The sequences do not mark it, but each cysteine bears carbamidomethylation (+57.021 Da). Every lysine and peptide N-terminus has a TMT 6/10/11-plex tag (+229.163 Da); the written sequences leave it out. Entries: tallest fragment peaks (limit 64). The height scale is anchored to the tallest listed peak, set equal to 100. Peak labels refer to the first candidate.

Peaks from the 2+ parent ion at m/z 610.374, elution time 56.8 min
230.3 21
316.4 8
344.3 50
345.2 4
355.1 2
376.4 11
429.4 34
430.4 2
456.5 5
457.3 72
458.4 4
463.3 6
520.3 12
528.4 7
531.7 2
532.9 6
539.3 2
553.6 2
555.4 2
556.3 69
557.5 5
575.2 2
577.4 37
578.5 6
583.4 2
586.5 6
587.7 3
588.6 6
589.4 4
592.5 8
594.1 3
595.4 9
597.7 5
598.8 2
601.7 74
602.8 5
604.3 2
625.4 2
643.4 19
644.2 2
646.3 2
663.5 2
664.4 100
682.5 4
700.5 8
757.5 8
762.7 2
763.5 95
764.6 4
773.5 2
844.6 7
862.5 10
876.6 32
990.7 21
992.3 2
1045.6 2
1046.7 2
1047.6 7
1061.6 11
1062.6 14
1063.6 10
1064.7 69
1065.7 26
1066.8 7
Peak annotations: b1 at 344.3, y1 at 376.4, a2 at 429.4, b2 at 457.3, b2 M+1 at 458.4, y2 at 463.3, y3 at 520.3, a3 at 528.4, b3-NH3 at 539.3, b3 at 556.3, b3 M+1 at 557.5, y4 at 577.4, y4 M+1 at 578.5, p-H2O²⁺ at 601.7, b4-H2O at 625.4, b4 at 643.4, b4 M+1 at 644.2, y5-H2O at 646.3, y5 at 664.4, b5-H2O at 682.5, b5 at 700.5, b6 at 757.5, y6 at 763.5, y6 M+1 at 764.6, b7 at 844.6, y7 at 876.6
Shortlist:
- NIVSGGSK: almost certain, 99%
Modified residues: only the fixed ones | Intensity explained: 69% | Backbone bonds with an ion: 7 of 7 | Source protein: DNA-directed RNA polymerase subunit (PAPYR_1390, A0ABQ8USU9) | Residues the ladder does not order: none

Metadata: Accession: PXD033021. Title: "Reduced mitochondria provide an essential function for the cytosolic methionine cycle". Derived from Paratrimastix pyriformis. Sample conditions: material: cells; tmt channels: differential centrifugation subcellular fractions (LOPIT). For digestion, trypsin was used. MS2 spectra: CID, acquired on Orbitrap Fusion. Fragment m/z values are accurate only to about 0.5.